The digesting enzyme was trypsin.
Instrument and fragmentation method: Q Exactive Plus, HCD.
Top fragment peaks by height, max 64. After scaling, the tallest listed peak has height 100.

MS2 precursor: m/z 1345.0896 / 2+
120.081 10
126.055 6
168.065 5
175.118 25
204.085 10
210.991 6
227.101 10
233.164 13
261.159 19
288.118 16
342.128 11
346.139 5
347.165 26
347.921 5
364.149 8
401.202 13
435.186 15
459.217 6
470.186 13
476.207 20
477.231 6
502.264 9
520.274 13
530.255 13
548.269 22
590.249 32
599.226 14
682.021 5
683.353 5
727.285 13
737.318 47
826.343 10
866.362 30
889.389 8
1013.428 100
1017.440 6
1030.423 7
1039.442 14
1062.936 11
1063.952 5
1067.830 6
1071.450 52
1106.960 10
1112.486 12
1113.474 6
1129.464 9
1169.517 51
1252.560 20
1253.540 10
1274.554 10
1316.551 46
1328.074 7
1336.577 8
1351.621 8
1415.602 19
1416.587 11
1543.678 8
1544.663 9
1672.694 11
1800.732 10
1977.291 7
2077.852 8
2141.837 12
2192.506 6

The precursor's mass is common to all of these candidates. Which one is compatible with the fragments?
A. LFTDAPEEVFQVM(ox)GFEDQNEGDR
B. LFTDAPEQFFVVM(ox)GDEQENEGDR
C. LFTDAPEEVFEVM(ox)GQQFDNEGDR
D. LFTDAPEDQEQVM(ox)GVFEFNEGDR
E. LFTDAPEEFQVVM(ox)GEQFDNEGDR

Result: D, LFTDAPEDQEQVM(ox)GVFEFNEGDR. Matches (b and y ions) = 9 for A, 9 for B, 9 for C, 19 for D and 9 for E.

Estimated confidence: 99%
Fragment annotation: y1+ 175.12, y3+ 347.17, y4+ 476.21, y5+ 590.25, y6+ 737.32, y7+ 866.36, y8+ 1013.43, y9+ 1112.49, y10+ 1169.52, y11+ 1316.55, y13+ 1543.68, y18++ 1071.45, y19++ 1106.96, b2+ 261.16, b4+ 477.23, b5+ 548.27, b8+ 889.39, b9+ 1017.44, b11+ 1274.55, y11-CH4SO+ 1252.56, y12-CH4SO+ 1351.62, y18-NH3++ 1062.94, b4-H2O+ 459.22, b5-H2O+ 530.26, b10-NH3+ 1129.46, a2+ 233.16, a5+ 520.27, parent-NH3++ 1336.58, internal-PE 227.10, internal-TDA 288.12, internal-PED 342.13, internal-FTD-H2O 346.14, internal-FTD 364.15, internal-FTDA 435.19, internal-PEDQ 470.19, internal-PEDQE 599.23, internal-PEDQEQ 727.29, Imm-F 120.08